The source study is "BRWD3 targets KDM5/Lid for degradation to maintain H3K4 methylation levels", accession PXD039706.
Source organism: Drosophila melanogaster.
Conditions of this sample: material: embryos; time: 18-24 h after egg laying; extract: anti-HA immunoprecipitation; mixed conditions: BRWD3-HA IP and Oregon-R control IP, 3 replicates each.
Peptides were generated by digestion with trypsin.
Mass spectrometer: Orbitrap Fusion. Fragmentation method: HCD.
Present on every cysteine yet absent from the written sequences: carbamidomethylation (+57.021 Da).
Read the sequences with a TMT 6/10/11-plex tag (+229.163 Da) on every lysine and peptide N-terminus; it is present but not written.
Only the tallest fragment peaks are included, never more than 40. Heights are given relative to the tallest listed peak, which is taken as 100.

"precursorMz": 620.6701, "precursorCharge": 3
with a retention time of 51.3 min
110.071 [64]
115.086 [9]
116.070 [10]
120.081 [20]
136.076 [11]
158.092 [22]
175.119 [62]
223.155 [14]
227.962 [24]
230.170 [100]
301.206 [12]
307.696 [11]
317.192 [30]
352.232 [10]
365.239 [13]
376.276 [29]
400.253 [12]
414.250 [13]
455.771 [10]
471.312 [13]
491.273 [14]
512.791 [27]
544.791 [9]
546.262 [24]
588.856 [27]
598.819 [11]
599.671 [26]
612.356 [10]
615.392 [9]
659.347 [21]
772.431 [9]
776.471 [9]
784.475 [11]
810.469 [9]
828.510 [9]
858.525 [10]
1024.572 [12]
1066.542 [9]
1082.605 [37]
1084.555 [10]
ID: RVEVNM(ox)NIINDAAR
Posterior probability: 99%
Runners-up: n/a
Modifications: oxidation on M6
Monoisotopic mass: 1858.9886 Da
Error: -0.1 ppm
Cleavages seen: 7 of 13
From protein: Myosin-VIIa (ck, Q9V3Z6)
Species: Drosophila melanogaster
Order taken from the database: R1-E3, V4-N5, M6-N7, N10-D11
Identified fragments:
158.092 y(1)-NH3
175.119 y(1)
230.170 whole tag
307.696 b(3)(2+)
317.192 y(3)
414.250 b(5)(2+)
544.791 b(7)(2+)
546.262 y(5)
659.347 y(6)
772.431 y(7)
810.469 b(5)-NH3
1024.572 b(7)-CH4SO